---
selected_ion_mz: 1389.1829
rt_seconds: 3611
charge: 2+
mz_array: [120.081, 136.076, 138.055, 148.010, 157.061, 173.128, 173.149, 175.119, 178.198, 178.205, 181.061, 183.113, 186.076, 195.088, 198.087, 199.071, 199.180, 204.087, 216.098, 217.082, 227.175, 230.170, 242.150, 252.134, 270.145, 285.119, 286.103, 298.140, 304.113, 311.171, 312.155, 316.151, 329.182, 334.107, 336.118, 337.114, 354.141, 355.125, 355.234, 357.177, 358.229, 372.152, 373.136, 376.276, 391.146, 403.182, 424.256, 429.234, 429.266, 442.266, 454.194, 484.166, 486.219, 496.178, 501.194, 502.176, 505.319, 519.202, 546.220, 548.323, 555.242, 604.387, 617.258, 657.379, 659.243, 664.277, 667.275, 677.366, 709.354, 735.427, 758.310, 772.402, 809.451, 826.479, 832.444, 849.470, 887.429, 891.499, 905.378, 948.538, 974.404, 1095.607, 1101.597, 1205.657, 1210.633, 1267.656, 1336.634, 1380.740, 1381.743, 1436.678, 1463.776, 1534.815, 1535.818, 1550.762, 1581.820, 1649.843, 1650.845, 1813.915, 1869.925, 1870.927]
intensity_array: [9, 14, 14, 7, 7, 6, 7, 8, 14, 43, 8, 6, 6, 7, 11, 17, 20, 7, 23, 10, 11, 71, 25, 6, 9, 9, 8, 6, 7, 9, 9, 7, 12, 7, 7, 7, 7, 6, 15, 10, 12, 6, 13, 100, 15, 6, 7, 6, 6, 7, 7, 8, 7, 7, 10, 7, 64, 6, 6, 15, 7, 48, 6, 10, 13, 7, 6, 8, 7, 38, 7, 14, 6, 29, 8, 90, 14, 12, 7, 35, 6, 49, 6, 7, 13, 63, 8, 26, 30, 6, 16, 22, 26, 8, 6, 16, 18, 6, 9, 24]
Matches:
#1 ILQSSSEVGYDAM(+15.99)LGDFVNMVEK(+229.16) (almost certain, 99%)
Modified residues: oxidation on M13 and a TMT 6/10/11-plex tag on K23; Precursor error: +0.4 ppm; Intensity explained: 65%; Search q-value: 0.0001; Protein's organism: Mus musculus; Measured neutral mass: 2776.351 Da; Residues whose order the peaks leave open: S5-M13
Identified fragments: y1 376.28; y5 849.47; tag ion 230.17; y2 505.32; y9 1267.66; y7 1095.61; y3 604.39; y4 735.43; y6 948.54; y10 M+1 1381.74; y10 1380.74; y12-CH4SO M+1 1535.82; internal LQ 242.15; internal QS 216.10; y12-CH4SO 1534.82; a2 199.18; y13-CH4SO M+1 1650.85; internal SE-H2O 199.07; y13-CH4SO 1649.84; y11-CH4SO 1463.78; b3 355.23; internal SSSE 391.15; immonium Y 136.08; y8 1210.63; internal LQS 329.18; b2 227.18; internal QS-H2O 198.09; internal SE 217.08; y15-CH4SO 1869.93; internal LQS-H2O 311.17; immonium F 120.08; y5-NH3 832.44; internal SSE-H2O 286.10; internal SSE 304.11; b4 442.27; b4-H2O 424.26; internal SEV 316.15; internal GYD 336.12; internal DAM(+15.99) 334.11; internal SSEV 403.18; internal SEV-H2O 298.14

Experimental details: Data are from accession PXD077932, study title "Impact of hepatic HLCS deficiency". The sample was obtained from Mus musculus. Conditions of this sample: run type: fraction series; material: liver; genotype: Hlcs floxed; time: 24 h fasted; tmt mix: eGFP-injected control and iCre-injected Hlcs liver knockout; fraction: 1. For digestion, trypsin was used. For these measurements the instrument was Orbitrap Fusion Lumos and fragmentation was done by HCD.